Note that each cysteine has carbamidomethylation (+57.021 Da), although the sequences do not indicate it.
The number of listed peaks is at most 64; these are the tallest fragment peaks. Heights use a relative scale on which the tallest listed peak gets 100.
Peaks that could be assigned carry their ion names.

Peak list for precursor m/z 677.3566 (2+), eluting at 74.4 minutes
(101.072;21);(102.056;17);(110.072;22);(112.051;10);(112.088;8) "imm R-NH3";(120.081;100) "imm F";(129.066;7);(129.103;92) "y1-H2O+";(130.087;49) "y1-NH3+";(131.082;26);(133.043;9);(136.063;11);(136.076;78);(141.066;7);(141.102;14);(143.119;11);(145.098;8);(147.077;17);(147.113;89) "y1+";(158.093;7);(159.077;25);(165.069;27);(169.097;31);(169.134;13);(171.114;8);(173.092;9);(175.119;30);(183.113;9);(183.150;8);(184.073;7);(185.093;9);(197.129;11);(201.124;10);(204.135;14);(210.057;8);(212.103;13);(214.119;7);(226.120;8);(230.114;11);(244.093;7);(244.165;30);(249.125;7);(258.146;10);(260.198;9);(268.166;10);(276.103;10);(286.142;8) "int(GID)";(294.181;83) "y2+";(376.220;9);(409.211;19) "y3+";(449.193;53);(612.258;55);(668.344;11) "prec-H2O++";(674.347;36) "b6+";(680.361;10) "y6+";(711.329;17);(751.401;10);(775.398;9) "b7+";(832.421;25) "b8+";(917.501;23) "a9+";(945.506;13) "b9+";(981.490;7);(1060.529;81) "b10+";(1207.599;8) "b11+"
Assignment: RSTLTDTGIDFK
How sure: 99%
Chemical formula: C58H96N16O21 | Intensity explained: 47% | Cleavages seen: 6 of 11 | Protein: ADP-ribosylation factor-related protein 1 (CELE_R186.3, Q22013) | Location: 197-208 | Species: Caenorhabditis elegans

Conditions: Species in the dataset: Caenorhabditis elegans and Homo sapiens. Cleavage enzyme: trypsin. Acquired on Q Exactive HF with HCD.